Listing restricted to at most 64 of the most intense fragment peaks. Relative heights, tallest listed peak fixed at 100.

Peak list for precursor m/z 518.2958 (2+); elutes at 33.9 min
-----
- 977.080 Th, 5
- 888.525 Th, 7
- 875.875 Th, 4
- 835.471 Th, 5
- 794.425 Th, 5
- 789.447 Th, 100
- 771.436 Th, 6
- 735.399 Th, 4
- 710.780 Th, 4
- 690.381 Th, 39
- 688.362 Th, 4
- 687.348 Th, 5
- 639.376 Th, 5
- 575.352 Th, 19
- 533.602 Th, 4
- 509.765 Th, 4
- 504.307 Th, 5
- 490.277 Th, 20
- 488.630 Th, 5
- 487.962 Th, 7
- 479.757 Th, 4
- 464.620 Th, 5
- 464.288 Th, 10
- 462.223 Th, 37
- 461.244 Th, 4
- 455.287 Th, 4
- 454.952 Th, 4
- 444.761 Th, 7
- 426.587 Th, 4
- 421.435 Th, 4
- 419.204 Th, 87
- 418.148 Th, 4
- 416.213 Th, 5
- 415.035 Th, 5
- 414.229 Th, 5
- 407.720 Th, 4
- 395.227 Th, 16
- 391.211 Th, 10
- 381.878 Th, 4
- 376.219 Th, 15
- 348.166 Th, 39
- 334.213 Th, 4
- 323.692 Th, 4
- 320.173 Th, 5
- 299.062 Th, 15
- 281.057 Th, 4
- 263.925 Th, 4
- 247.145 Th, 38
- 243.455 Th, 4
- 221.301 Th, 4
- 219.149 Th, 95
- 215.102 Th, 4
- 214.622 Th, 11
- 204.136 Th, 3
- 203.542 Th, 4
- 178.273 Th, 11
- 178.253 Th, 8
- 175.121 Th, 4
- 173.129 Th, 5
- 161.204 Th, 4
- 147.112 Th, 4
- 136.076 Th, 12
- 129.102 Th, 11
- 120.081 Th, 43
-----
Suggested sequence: FVVDAKTAGK [confident, 99%]
Formula: C47H78N12O14
Calculated monoisotopic mass: 1034.5760 Da
Mass error: +1.0 ppm
Intensity explained: 51%
Bonds covered: 8 of 9
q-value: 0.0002
Protein match: Filamin-B (FLNB, O75369)
Measured neutral mass: 1034.577 Da
Stretches of unproven order: T7-A8
Assigned peaks:
147.11: y1
204.14: y2
376.22: y4
504.31: y5
575.35: y6
690.38: y7
789.45: y8
395.23: y8^2+
888.53: y9
444.76: y9^2+
247.15: b2
461.24: b4
129.10: y1-H2O
771.44: y8-H2O
407.72: b8-H2O^2+
219.15: a2
215.10: internal-VD
416.21: internal-DAKT
120.08: imm. F

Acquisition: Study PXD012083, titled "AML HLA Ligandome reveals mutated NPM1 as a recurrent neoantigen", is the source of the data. The analysed material came from Homo sapiens. Cell lysis, HLA class I capture with W6/32 or HLA-DR capture with L243 on Protein A Sepharose, acetic acid elution, MWCO filtration, C18 StageTip desalting; nanoLC-MS/MS on in-house C18 columns, Orbitrap Elite (patients) or Fusion Lumos (cell lines). Sample details: clinical group: acute myeloid leukemia; extract: HLA-bound peptides (immunoprecipitation). Was there a digestion step? No, the peptides were measured without protease treatment. Fragmentation = HCD.